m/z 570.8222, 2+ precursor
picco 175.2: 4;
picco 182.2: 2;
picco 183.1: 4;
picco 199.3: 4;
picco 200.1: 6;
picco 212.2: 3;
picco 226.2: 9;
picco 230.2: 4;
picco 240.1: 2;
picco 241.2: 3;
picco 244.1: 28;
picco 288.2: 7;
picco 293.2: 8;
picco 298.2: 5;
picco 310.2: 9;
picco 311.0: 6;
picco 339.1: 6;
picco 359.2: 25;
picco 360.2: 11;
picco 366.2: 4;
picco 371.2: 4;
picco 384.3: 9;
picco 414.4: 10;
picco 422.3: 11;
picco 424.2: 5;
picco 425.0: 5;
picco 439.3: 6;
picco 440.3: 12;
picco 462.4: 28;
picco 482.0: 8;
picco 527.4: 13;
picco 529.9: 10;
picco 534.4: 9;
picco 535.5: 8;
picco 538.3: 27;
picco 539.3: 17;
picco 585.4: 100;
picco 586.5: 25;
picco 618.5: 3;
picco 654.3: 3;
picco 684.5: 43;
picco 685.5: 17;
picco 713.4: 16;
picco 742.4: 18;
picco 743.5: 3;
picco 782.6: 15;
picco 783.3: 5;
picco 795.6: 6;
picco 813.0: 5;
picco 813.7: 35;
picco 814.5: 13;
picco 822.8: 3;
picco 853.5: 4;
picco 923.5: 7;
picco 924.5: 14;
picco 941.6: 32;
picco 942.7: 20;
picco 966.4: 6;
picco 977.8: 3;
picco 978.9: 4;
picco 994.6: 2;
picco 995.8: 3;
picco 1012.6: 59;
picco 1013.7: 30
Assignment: KAQEVPEAIR (prob. 99%)
Modified residues: none; Formula: C49H85N15O16; Cleavages seen: 8 of 9; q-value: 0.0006; Measured neutral mass: 1139.630 Da; Residues the ladder does not order: P6-E7
Labelled peaks:
y5	585.4
y9	1012.6
y6	684.5
y7	813.7
y8	941.6
y9 isotope	1013.7
y8-H2O++	462.4
b5-H2O	538.3
y5 isotope	586.5
y3	359.2
y8 isotope	942.7
y6 isotope	685.5
b7	782.6
y8-NH3	924.5
y7 isotope	814.5
b4-NH3	440.3
b3-H2O	310.2
y2	288.2
b2	200.1
b4-H2O	439.3
b2-NH3	183.1
y1	175.2
b8	853.5
b2-H2O	182.2
y9-H2O	994.6

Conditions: Taxonomy: Bacillus subtilis subsp. subtilis str. 168. Experimental condition: strain: 168; material: cells; medium: LB; extract: anti-FLAG affinity pull-down, in-gel tryptic digest. The proteins underwent trypsin digestion. Analysis was carried out on Q Exactive Plus. Fragments were measured at unit resolution, so match them within 0.5 m/z.